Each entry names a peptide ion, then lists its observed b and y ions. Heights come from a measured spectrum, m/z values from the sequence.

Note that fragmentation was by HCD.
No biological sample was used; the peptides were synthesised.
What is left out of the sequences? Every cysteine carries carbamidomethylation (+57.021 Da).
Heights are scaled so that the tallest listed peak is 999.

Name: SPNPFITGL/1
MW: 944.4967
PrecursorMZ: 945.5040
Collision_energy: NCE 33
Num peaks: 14
132.102 10 y1
185.092 330 b2
189.123 40 y2
290.171 160 y3
299.135 390 b3
396.188 240 b4
403.255 110 y4
543.256 999 b5
550.324 30 y5
647.376 609 y6
656.340 420 b6
757.388 90 b7
814.409 30 b8
858.472 30 y8

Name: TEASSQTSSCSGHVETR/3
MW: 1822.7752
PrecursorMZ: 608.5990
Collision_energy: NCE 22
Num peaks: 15
231.098 430 b2
276.167 20 y2
302.135 120 b3
389.167 40 b4
473.214 20 y8++
516.730 20 y9++
560.246 50 y10++
604.257 20 b6
610.770 150 y11++
674.799 90 y12++
718.315 200 y13++
761.831 340 y14++
774.815 10 b15++
797.350 999 y15++
861.871 20 y16++

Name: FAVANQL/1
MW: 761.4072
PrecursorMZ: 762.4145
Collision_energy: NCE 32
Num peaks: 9
219.113 999 b2
260.160 280 y2
318.181 799 b3
374.203 230 y3
389.218 230 b4
445.241 70 y4
503.261 180 b5
544.309 50 y5
631.320 180 b6

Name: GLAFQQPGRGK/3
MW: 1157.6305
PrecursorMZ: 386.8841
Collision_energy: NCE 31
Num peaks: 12
147.113 10 y1
171.113 250 b2
204.134 20 y2
242.150 40 b3
257.658 60 y5++
385.717 40 y7++
417.257 50 y4
459.251 110 y8++
494.770 150 y9++
514.310 999 y5
642.368 360 y6
770.427 210 y7

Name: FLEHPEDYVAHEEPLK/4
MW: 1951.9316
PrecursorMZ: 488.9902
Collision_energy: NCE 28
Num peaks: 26
147.113 270 y1
260.197 20 y2
261.160 130 b2
264.134 20 b4++
357.250 180 y3
376.701 130 y6++
412.219 110 y7++
476.233 400 y12+++
486.292 40 y4
521.919 390 y13+++
527.261 80 b4
543.285 120 y9++
564.934 430 y14+++
565.255 470 b14+++
600.798 80 y10++
602.628 909 y15+++
615.335 140 y5
665.320 50 y11++
713.846 999 y12++
752.394 130 y6
782.376 70 y13++
798.852 160 b13++
823.431 150 y7
847.378 20 b14++
922.499 20 y8
1200.589 20 y10

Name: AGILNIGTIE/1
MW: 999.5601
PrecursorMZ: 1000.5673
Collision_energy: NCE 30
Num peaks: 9
242.150 801 b3
261.145 116 y2
355.234 372 b4
469.277 999 b5
532.298 221 y5
582.361 801 b6
639.382 105 b7
646.341 105 y6
740.430 174 b8

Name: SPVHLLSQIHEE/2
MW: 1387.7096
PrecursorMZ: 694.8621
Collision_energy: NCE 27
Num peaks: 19
148.060 380 y1
185.092 160 b2
277.103 100 y2
284.160 120 b3
414.162 719 y3
421.219 350 b4
534.303 370 b5
553.285 999 y9++
556.814 679 b10++
602.820 270 y10++
621.336 679 b11++
647.388 330 b6
655.305 150 y5
742.337 529 y6
855.421 559 y7
862.478 300 b8
968.505 619 y8
975.562 669 b9
1105.564 529 y9

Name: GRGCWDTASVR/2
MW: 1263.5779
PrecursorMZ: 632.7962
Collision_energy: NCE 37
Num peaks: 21
175.119 999 y1
214.130 180 b2
271.151 130 b3
274.187 80 y2
361.219 100 y3
417.172 70 b7++
431.182 30 b4
432.257 130 y4
452.690 20 b8++
496.206 20 b9++
533.304 899 y5
617.261 80 b5
648.331 340 y6
732.288 739 b6
833.336 140 b7
834.410 340 y7
904.373 140 b8
991.405 250 b9
994.441 90 y8
1051.463 400 y9
1090.474 70 b10

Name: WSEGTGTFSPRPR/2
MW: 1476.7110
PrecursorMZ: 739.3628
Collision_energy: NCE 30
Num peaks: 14
175.119 293 y1
272.172 493 y2
274.119 173 b2
403.161 120 b3
538.286 999 y10++
602.807 293 y11++
612.358 120 y5
646.323 373 y12++
759.426 133 y6
917.495 146 y8
1075.564 133 y10
1204.607 146 y11
1206.554 133 b11
1291.639 133 y12

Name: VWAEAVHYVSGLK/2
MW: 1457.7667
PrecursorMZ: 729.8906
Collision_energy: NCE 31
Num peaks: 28
147.113 200 y1
260.197 70 y2
286.155 699 b2
317.218 70 y3
357.192 200 b3
402.224 70 y7++
404.250 190 y4
451.758 30 y8++
486.235 80 b4
503.319 150 y5
551.798 90 y10++
557.272 120 b5
587.317 350 y11++
656.340 40 b6
666.382 320 y6
680.356 430 y12++
793.399 60 b7
803.441 609 y7
902.509 310 y8
956.462 140 b8
973.547 380 y9
1055.531 50 b9
1102.589 380 y10
1142.563 10 b10
1173.626 999 y11
1199.584 60 b11
1312.668 40 b12
1359.706 40 y12

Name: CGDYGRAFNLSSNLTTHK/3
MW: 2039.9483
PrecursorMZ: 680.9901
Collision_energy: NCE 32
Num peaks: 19
147.113 127 y1
218.059 352 b2
284.172 436 y2
333.086 577 b3
385.219 295 y3
486.267 394 y4
521.214 760 b9++
577.756 98 b10++
599.351 253 y5
713.394 324 y6
773.410 352 y14++
800.426 802 y7
854.942 253 y15++
887.458 999 y8
912.455 267 y16++
927.378 267 b8
940.966 310 y17++
1000.542 239 y9
1041.421 760 b9

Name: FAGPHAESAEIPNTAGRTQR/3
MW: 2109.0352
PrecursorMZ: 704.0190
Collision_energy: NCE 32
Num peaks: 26
175.119 100 y1
219.113 40 b2
276.134 50 b3
395.220 20 y7++
500.768 220 y9++
510.246 70 b5
557.310 260 y10++
581.283 110 b6
621.831 60 y11++
657.350 80 y12++
700.866 370 y13++
710.326 60 b7
765.387 679 y14++
797.358 30 b8
800.906 999 y15++
853.916 20 b17++
868.395 60 b9
869.435 390 y16++
917.961 90 y17++
946.472 180 y18++
968.469 30 b19++
981.991 50 y19++
997.437 180 b10
1000.528 70 y9
1110.521 60 b11
1207.574 20 b12